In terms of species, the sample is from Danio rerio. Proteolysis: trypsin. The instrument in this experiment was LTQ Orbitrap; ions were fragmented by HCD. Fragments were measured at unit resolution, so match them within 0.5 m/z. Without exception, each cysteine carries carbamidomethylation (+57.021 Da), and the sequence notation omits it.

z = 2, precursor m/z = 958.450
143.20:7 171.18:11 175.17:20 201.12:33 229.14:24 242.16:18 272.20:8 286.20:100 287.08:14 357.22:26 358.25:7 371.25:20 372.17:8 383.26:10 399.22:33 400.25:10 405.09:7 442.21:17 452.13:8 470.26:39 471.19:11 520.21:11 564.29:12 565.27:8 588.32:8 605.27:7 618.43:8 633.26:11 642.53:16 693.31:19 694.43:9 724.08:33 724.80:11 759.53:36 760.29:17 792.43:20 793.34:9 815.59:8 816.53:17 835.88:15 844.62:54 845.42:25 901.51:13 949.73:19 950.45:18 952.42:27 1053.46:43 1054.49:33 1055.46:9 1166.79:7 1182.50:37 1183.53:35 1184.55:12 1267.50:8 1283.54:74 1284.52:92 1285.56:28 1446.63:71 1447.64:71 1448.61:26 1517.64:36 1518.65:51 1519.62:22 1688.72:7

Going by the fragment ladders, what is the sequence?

Precursor: m/z 958.450; charge: 2+; neutral mass: 1914.885 Da.

y-ion series, C-terminus onward, starting at 19.018 (water plus a proton):
y1 175.17: +156.15 = R
y ion 564.29: +389.12 = residues not identified by this step
y ion 693.31: +129.02 = E
y ion 792.43: +99.12 = V
y ion 952.42: +159.99 = C(+57.02)
y ion 1053.46: +101.04 = T
y ion 1182.50: +129.04 = E
y ion 1283.54: +101.04 = T
y ion 1446.63: +163.09 = Y
y ion 1517.64: +71.01 = A
Going from the last y ion to the whole peptide (MH+): 398.25 = residues not identified by this step

b series, N-terminal residue first, counted from a proton (1.007):
b2 229.14: +228.13 = a gap (could be D + L/I, or E + V, or M + P, or N + N, in either order)
b3 286.20: +57.06 = G
b4 399.22: +113.02 = L/I
b5 470.26: +71.04 = A
b6 633.26: +163.00 = Y

The steps fix {228.13}GLAYTETCVE{389.12}R, where a mass stands for residues that they leave open. Any L could be I.

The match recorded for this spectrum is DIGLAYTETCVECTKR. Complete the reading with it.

The gap of 228.13 is DI, calculated 228.111.
The gap of 389.12 is C(cam)TK, calculated 389.173.
Whole peptide: calculated 1914.882 Da, measured 1914.885.

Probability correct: 0.99
Fragment assignments: 175.17: y1; 201.12: a2; 229.14: b2; 286.20: b3; 371.25: a4; 399.22: b4; 400.25: b4 M+1; 442.21: a5; 452.13: b5-H2O; 470.26: b5; 471.19: b5 M+1; 564.29: y4; 605.27: a6; 633.26: b6; 642.53: y10²⁺; 693.31: y5; 694.43: y5 M+1; 724.08: y11²⁺; 759.53: y12²⁺; 792.43: y6; 793.34: y6 M+1; 844.62: y14²⁺; 949.73: precursor-H2O²⁺; 952.42: y7; 1053.46: y8; 1054.49: y8 M+1; 1182.50: y9; 1183.53: y9 M+1; 1283.54: y10; 1446.63: y11; 1447.64: y11 M+1; 1517.64: y12